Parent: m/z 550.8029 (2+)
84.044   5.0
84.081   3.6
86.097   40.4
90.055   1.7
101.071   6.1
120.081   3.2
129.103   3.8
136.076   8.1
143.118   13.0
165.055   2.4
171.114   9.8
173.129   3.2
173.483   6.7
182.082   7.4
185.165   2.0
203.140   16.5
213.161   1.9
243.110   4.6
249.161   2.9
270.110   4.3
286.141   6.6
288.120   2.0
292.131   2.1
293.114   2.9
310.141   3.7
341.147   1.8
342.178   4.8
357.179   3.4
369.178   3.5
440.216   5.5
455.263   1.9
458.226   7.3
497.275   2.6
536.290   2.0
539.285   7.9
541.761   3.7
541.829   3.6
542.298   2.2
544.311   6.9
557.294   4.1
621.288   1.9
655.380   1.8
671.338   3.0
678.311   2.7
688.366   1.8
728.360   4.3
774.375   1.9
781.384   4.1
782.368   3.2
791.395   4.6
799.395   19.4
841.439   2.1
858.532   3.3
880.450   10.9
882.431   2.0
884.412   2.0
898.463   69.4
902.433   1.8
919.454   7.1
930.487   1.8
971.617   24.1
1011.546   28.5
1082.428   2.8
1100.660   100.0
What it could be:
* AVDATVNQVLA	99%
Modifications: none | Monoisotopic mass: 1099.5873 Da | Mass error: +3.5 ppm | Explained intensity: 56% | Cleavages seen: 9 of 10 | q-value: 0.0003 | From protein: Protein disulfide-isomerase A6 (PDIA6, Q15084) | Location: 219-229 | Protein's organism: Homo sapiens | Measured neutral mass: 1099.591 Da | Residues whose order the peaks leave open: A1-V2
Identified fragments:
  84.044 imm. Q-NH3
  86.097 imm. L/I
  90.055 y1
  101.071 imm. Q
  143.118 a2
  171.114 b2
  185.165 int. VL-CO
  203.140 y2
  213.161 int. VL
  243.110 int. NQ
  270.110 int. DAT-H2O
  286.141 b3
  288.120 int. DAT
  342.178 int. VNQ
  357.179 b4
  440.216 b5-H2O
  455.263 int. NQVL
  458.226 b5
  539.285 b6-H2O
  544.311 y5
  557.294 b6
  671.338 b7
  781.384 b8-H2O
  782.368 b8-NH3
  799.395 b8
  880.450 b9-H2O
  898.463 b9
  930.487 y9
  1011.546 b10

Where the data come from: The sample was taken from Homo sapiens. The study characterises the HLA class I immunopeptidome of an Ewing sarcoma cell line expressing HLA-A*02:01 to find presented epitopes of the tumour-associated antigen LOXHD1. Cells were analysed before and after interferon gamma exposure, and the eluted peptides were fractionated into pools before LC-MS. Sample details: run type: fraction series; strain: SK-N-MC expressing HLA-A*02:01; material: cells; health: Ewing sarcoma; treatment: untreated; extract: HLA class I peptides (bb7.2 immunoprecipitation); fraction: 7. Take into account that no protease digestion was applied to these peptides. Source instrument: Orbitrap Fusion.